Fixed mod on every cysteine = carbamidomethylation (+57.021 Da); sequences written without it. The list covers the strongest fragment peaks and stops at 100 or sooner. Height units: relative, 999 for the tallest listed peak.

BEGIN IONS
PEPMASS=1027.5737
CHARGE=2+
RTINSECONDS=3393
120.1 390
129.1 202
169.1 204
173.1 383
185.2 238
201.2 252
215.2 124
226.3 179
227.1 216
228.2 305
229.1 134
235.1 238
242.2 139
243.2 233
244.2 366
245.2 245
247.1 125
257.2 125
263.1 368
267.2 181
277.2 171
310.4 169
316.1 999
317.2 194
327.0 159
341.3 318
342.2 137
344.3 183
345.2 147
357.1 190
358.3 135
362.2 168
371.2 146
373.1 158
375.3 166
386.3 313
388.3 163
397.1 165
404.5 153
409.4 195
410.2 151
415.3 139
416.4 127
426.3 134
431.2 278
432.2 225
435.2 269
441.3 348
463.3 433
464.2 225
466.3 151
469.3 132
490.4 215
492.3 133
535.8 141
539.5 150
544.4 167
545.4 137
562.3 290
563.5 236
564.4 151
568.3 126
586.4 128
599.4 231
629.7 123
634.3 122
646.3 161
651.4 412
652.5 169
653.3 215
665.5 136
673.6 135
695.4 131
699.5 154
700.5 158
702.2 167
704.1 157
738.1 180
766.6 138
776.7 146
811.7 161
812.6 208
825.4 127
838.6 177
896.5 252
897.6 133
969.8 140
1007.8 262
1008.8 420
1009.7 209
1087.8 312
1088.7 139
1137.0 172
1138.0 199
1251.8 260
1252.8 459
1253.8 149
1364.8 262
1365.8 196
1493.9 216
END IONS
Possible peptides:
#1 SIDFVQIDEPVLVLELPK, 99%
Modified residues: none; Error: -0.9 ppm; Residues the ladder does not order: S1-I2, D8-E9, P10-V11, L12-V13, L14-L16, P17-K18
Peak labels: 120.1 Imm-F, 129.1 y1-H2O, 173.1 a2, 201.2 b2, 226.3 y2-H2O, 227.1 y2-NH3, 244.2 y2, 316.1 b3, 435.2 a4, 463.3 b4, 469.3 y4-NH3, 544.4 b5-H2O, 562.3 b5, 599.4 y5, 811.7 y7, 1007.8 y9, 1251.8 y11, 1364.8 y12, 1365.8 y12 iso1

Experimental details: Taxonomy: Buchnera aphidicola str. APS (Acyrthosiphon pisum). Experimental condition: strain: APS (symbiont of Acyrthosiphon pisum); material: Buchnera cells isolated from pea aphids; host: Acyrthosiphon pisum line LSR1, 4th instar. For digestion, trypsin was used. The mass spectrometer was Orbitrap Fusion. Fragment m/z values are accurate only to about 0.5.